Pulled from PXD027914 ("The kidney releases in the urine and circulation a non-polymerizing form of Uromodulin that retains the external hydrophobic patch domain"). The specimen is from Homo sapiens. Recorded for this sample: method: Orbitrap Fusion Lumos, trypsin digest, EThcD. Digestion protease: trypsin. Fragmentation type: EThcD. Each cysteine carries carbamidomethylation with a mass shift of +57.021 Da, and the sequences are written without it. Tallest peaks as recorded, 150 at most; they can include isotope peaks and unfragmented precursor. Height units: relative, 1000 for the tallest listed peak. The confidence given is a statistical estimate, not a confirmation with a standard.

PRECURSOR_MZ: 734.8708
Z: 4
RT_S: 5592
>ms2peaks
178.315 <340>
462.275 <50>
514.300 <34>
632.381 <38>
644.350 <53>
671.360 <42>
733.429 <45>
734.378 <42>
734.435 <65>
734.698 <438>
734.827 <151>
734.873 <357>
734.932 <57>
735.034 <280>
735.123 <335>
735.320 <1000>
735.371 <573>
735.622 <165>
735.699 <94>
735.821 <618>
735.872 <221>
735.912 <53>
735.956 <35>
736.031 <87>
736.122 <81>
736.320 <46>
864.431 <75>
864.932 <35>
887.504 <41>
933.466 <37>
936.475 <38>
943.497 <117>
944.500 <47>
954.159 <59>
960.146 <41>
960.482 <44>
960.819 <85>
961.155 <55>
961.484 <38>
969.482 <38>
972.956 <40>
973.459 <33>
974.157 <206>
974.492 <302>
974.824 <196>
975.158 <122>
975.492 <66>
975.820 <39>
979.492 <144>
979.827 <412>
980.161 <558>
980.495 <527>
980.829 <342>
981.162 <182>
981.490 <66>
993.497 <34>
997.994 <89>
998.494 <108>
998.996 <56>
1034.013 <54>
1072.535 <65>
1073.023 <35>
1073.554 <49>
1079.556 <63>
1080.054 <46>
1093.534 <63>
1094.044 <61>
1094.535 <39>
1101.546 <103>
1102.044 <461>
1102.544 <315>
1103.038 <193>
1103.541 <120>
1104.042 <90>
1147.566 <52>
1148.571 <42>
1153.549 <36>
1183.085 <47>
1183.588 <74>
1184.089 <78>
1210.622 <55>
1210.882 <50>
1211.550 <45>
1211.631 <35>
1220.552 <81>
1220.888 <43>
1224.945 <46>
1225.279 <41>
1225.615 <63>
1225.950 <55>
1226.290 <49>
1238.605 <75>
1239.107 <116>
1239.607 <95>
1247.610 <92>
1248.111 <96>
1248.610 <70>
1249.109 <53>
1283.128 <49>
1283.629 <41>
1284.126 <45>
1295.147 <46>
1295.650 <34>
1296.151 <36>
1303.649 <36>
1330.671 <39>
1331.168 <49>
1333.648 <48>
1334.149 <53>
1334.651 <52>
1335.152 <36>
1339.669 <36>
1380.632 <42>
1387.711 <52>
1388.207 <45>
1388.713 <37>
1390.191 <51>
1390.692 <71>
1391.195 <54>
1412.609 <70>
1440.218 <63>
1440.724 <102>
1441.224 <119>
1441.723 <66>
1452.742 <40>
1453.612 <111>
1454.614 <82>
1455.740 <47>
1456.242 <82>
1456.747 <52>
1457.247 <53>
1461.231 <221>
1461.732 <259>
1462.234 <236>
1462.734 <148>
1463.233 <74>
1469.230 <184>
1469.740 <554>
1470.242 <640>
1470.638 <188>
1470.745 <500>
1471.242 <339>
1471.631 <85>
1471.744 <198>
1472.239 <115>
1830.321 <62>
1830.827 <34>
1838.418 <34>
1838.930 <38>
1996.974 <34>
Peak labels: 735.371 (prec 4+ 2nd isotope); 980.161 (prec 3+ 2nd isotope); 980.495 (prec 3+ 3rd isotope); 1102.044 (y20-H2O 2+); 979.827 (prec 3+ isotope); 734.873 (prec 4+); 735.123 (prec 4+ isotope); 1102.544 (y20-H2O 2+ isotope); 1103.038 (y20-H2O 2+ 2nd isotope); 735.622 (prec 4+ 3rd isotope); 979.492 (prec 3+); 1103.541 (y20-H2O 2+ 3rd isotope); 943.497 (z9); 1239.107 (z23 2+ isotope); 998.494 (c18 2+ isotope); 1248.111 (c23 2+ isotope); 1239.607 (z23 2+ 2nd isotope); 1247.610 (c23 2+); 997.994 (c18 2+); 1184.089 (c22 2+ 2nd isotope); 1238.605 (z23 2+); 864.431 (z15 2+); 1183.588 (c22 2+ isotope); 1390.692 (c26 2+ isotope); 1248.610 (c23 2+ 2nd isotope); 1072.535 (z10); 998.996 (c18 2+ 2nd isotope); 1210.622 (c12); 1391.195 (c26 2+ 2nd isotope); 1249.109 (c23 2+ 3rd isotope); 644.350 (z6); 1334.149 (c25 2+ isotope); 1334.651 (c25 2+ 2nd isotope); 1147.566 (c21 2+); 1390.191 (c26 2+); 462.275 (c4); 1331.168 (z25 2+ isotope); 1283.128 (c24 2+); 1073.554 (z10+H); 1333.648 (c25 2+); 944.500 (z9+H); 1183.085 (c22 2+); 1295.147 (z24 2+); 1284.126 (c24 2+ 2nd isotope); 671.360 (y12 2+); 887.504 (c9); 1283.629 (c24 2+ isotope); 1330.671 (z25 2+); 632.381 (c6); 933.466 (c17 2+); 1296.151 (z24 2+ 2nd isotope); 1339.669 (c13); 1153.549 (z21 2+); 1335.152 (c25 2+ 3rd isotope); 864.932 (z15 2+ isotope); 1211.631 (c12 isotope); 1295.650 (z24 2+ isotope)
Best hit: M[+15.9949]LALGITGPEGHELCRPEAVEAEATLR (very high, 99%)
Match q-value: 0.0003 | Protein match: Dihydropyrimidinase (DPYS, Q14117) | Location: 206-232 | Species: Homo sapiens | Order taken from the database: M1-L2, G5-I6, T7-P9, E10-H12, L14-C15, R16-P17, A19-E21